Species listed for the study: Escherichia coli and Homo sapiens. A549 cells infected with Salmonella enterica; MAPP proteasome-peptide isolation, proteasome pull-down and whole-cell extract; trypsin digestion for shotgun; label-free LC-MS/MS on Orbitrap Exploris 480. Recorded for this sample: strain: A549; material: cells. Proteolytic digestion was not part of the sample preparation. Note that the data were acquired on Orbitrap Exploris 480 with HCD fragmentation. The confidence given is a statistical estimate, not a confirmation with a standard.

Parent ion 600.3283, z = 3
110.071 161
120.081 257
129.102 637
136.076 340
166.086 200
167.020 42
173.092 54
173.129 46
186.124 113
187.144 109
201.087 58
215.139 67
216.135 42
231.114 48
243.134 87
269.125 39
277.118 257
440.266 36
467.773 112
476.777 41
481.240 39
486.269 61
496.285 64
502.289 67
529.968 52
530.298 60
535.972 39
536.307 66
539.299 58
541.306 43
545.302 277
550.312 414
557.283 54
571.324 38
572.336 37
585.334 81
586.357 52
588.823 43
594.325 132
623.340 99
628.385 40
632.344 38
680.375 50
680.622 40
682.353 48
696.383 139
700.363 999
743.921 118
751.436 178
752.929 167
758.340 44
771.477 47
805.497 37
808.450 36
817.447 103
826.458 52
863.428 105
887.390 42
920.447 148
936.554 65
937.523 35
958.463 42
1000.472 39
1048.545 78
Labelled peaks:
700.363 → b6
550.312 → y9 2+
136.076 → immonium Y
120.081 → immonium F
277.118 → y2-H2O
166.086 → y1
751.436 → y6
752.929 → b13 2+
920.447 → b8
696.383 → b12 2+
594.325 → precursor-H2O 3+
743.921 → b13-H2O 2+
186.124 → int(GK)
863.428 → b7
817.447 → b14 2+
623.340 → y5
243.134 → int(LE)
585.334 → b5
1048.545 → b9
215.139 → int(LE-CO)
536.307 → y4
936.554 → y8
486.269 → b4
826.458 → y14-H2O 2+
682.353 → b6-H2O
588.823 → b10 2+
541.306 → y9-H2O 2+
216.135 → int(KS)
269.125 → b2-NH3
632.344 → b11 2+
440.266 → y7 2+
808.450 → b14-H2O 2+
Proposed peptide: ERLSVDYGKKSKLEF
Estimated confidence: confident, 99%
Lower-ranked matches: -
Modifications: none
Chemical formula: C81H131N21O25
Calculated mass: 1797.9625 Da
Share of listed intensity explained: 64%
Order not fixed by the main ion series: E1-S4